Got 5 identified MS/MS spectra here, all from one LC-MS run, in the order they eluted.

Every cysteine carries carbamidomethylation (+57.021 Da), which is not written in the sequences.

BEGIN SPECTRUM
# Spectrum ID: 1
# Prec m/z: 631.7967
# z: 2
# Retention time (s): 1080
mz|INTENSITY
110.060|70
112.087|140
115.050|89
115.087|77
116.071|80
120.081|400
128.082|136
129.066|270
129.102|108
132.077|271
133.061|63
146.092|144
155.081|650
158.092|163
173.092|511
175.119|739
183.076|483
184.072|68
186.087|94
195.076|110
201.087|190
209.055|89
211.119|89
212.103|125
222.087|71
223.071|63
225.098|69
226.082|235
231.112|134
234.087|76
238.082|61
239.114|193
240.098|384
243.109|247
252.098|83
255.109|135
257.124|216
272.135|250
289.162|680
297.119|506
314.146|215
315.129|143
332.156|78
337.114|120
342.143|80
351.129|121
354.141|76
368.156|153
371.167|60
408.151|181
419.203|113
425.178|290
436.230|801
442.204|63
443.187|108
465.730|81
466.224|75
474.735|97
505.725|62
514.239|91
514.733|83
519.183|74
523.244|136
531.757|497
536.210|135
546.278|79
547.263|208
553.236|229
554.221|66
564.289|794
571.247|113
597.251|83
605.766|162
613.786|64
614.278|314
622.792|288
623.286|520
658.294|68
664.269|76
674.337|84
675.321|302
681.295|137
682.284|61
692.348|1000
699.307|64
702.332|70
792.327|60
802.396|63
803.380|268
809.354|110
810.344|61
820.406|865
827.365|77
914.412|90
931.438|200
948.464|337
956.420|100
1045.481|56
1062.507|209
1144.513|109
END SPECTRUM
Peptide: EANQQQQFNR
Confidence: 99%
Fragment assignments: imm R-NH3 (112.09) | imm F (120.08) | y1-NH3 (158.09) | a2 (173.09) | y1 (175.12) | b2-H2O (183.08) | AN internal (186.09) | b2 (201.09) | NQ internal (243.11) | QQ internal (257.12) | y2-NH3 (272.14) | y2 (289.16) | b3-H2O (297.12) | ANQ internal (314.15) | b3 (315.13) | NQQ internal (371.17) | y3-NH3 (419.20) | b4-H2O (425.18) | y3 (436.23) | ANQQ internal (442.20) | b4 (443.19) | y7-NH3++ (466.22) | y7++ (474.74) | y8-NH3++ (523.24) | y8++ (531.76) | y4-H2O (546.28) | y4-NH3 (547.26) | b5-H2O (553.24) | b5-NH3 (554.22) | y4 (564.29) | b5 (571.25) | parent-H2O++ (622.79) | parent-NH3++ (623.29) | y5-NH3 (675.32) | b6-H2O (681.30) | b6-NH3 (682.28) | y5 (692.35) | b6 (699.31) | y6-NH3 (803.38) | b7-H2O (809.35) | b7-NH3 (810.34) | y6 (820.41) | b7 (827.37) | y7-NH3 (931.44) | y7 (948.46) | b8-H2O (956.42) | y8-NH3 (1045.48) | y8 (1062.51)

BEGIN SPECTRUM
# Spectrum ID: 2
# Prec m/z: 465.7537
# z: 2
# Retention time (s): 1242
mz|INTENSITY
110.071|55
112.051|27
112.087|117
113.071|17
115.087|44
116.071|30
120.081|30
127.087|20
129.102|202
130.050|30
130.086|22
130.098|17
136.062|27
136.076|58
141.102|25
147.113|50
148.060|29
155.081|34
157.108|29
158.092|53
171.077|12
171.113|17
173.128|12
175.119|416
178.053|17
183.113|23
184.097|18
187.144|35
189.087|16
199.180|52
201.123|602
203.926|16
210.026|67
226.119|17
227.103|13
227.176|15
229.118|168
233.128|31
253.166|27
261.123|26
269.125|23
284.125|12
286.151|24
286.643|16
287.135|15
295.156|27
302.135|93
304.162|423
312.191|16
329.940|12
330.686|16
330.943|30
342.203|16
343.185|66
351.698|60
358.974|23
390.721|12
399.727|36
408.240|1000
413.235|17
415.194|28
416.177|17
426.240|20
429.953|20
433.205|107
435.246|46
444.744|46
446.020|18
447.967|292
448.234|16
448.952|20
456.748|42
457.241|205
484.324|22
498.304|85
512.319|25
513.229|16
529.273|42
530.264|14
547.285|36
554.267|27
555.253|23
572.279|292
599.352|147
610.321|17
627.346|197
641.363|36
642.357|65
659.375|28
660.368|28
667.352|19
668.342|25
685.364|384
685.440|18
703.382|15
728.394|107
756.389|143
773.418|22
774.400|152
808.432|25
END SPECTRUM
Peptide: RDLLEER
Confidence: 95%
Fragment assignments: imm R-NH3 (112.09) | y1-H2O (157.11) | y1-NH3 (158.09) | y1 (175.12) | y2-H2O (286.15) | y2-NH3 (287.14) | y2 (304.16) | DLL internal (342.20) | y3-H2O (415.19) | y3-NH3 (416.18) | y3 (433.21) | parent-H2O++ (456.75) | parent-NH3++ (457.24) | b4 (498.30) | a5 (599.35) | b5-NH3 (610.32) | b5 (627.35) | y5-H2O (641.36) | y5 (659.38) | a6 (728.39) | b6 (756.39) | y6 (774.40)

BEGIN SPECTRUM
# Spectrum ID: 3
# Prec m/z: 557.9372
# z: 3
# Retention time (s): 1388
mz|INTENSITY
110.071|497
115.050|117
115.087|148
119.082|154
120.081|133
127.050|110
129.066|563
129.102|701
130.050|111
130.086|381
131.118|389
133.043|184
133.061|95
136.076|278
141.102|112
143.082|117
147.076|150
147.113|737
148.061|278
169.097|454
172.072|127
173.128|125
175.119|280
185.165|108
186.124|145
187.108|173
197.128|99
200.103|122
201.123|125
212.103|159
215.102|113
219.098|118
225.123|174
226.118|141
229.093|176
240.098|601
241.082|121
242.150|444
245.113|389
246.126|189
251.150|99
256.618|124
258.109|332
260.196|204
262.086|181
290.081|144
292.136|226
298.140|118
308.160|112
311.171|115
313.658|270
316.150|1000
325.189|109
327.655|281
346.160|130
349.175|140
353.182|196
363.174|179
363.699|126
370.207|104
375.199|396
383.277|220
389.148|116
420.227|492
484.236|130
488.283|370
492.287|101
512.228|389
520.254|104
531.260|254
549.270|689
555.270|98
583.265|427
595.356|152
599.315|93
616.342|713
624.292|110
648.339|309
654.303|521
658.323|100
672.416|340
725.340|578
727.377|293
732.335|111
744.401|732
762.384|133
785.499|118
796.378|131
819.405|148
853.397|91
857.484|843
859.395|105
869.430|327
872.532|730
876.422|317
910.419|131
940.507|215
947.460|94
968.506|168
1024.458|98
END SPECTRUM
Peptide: TCLHAAAAGGNVECIK
Confidence: 99%
Fragment assignments: imm H (110.07) | y1-H2O (129.10) | y1-NH3 (130.09) | imm C(cam) (133.04) | y1 (147.11) | AAG internal (200.10) | GGN internal (229.09) | b4++ (256.62) | y2 (260.20) | b2 (262.09) | b5++ (292.14) | b6++ (327.66) | b7++ (363.17) | VEC internal (389.15) | y3 (420.23) | a4 (484.24) | b4 (512.23) | y4-H2O (531.26) | y4 (549.27) | a5 (555.27) | b5 (583.27) | y5 (648.34) | b6 (654.30) | b7 (725.34) | y6 (762.38) | b8 (796.38) | y7 (819.41) | b9 (853.40) | y8-NH3 (859.40) | y8 (876.42) | b10 (910.42) | y9 (947.46) | b11 (1024.46)

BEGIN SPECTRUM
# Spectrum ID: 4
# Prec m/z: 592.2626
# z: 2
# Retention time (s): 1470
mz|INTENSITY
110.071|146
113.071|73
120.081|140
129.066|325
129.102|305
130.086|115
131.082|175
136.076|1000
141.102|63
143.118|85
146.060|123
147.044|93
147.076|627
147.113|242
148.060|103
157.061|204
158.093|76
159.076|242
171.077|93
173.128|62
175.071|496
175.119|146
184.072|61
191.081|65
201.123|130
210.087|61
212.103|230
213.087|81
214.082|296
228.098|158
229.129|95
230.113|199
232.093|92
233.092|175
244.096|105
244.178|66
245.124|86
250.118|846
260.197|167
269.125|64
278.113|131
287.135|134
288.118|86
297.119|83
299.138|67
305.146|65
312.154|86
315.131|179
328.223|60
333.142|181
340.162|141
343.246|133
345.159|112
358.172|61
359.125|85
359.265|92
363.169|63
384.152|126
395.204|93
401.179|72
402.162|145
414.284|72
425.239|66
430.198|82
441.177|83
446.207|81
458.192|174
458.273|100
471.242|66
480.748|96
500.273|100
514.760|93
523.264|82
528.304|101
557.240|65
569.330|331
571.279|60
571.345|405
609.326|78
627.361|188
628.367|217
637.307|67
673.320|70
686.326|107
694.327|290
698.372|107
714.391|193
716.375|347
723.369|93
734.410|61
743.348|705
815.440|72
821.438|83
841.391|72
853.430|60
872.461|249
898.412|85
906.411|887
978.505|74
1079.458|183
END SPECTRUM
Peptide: NYYGYQGYR
Confidence: 90%
Fragment assignments: imm Y (136.08) | y1-NH3 (158.09) | y1 (175.12) | a2 (250.12) | b2 (278.11) | y3 (395.20) | b3 (441.18) | y4 (523.26) | y5 (686.33) | y6 (743.35) | y7 (906.41)

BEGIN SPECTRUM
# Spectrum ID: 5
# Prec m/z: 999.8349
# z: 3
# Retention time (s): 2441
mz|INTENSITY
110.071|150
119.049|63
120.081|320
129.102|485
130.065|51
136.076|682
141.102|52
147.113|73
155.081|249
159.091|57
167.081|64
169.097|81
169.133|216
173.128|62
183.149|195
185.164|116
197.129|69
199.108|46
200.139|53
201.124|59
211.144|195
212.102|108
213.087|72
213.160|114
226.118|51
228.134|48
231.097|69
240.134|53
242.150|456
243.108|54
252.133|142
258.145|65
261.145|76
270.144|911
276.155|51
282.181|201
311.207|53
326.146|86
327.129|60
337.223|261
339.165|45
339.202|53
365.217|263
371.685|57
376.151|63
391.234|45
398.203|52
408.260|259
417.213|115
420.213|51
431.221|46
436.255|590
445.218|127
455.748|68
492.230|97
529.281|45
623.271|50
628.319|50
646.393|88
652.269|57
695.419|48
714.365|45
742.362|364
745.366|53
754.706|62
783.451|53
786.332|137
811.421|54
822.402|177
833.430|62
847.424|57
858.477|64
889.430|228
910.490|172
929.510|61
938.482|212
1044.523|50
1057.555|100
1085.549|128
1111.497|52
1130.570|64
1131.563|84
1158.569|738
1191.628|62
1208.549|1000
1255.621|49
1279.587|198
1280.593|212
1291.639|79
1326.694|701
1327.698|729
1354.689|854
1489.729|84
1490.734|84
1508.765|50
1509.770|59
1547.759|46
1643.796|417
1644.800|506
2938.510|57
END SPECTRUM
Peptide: [+42.0106]-AGVFPYRGPGNPVPGPLAPLPDYMSEEK
Confidence: 99%
Fragment assignments: imm F (120.08) | y1-H2O (129.10) | imm Y (136.08) | AP-CO internal (141.10) | y1 (147.11) | GP internal (155.08) | AP internal (169.10) | PV-CO internal (169.13) | PL-CO internal (183.15) | PV internal (197.13) | PL internal (211.14) | NP internal (212.10) | PD internal (213.09) | a3 (242.15) | b3-H2O (252.13) | y2-H2O (258.15) | b3 (270.14) | y2 (276.16) | PLA internal (282.18) | GPGN internal (326.15) | GPLA internal (339.20) | PGPL internal (365.22) | PDY internal (376.15) | b4 (417.21) | PGPLA internal (436.26) | y4 (492.23) | y5 (623.27) | b12++ (628.32) | y13++ (745.37) | y6 (786.33) | y15++ (822.40) | b7 (833.43) | b10 (1044.52) | y9 (1111.50) | a11 (1130.57) | b11 (1158.57) | y10 (1208.55) | b12 (1255.62) | y11 (1279.59) | y11 iso1 (1280.59) | a13 (1326.69) | a13 iso1 (1327.70) | b13 (1354.69) | y13 (1489.73) | y13 iso1 (1490.73) | b15 (1508.77) | b15 iso1 (1509.77) | y15 (1643.80) | y15 iso1 (1644.80)

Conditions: The material is from Homo sapiens. The study characterises N-glycans occupying variable domain glycosylation sites of B cell receptors from patient-derived follicular lymphoma tumours, with chronic lymphocytic leukemia B cell clones as comparators. Immunoglobulins (IgG and IgM BCRs) were separated on gels and bands were digested and analysed by glycopeptide LC-MS; molecular dynamics relates glycan processing to site accessibility. Gel bands reduced (DTT), alkylated (iodoacetamide), in-gel trypsin digestion, optionally followed by endo Glu-C; C18 nanoHPLC (50 cm) coupled to Orbitrap Exploris 480, DDA Top20 HCD with HexNAc oxonium (204.087) triggered stepped-energy MS2. Recorded for this sample: material: B cell receptor immunoglobulin (gel band); isotype: IgM. Digestion of the proteins employed trypsin. Spectra from Orbitrap Exploris 480.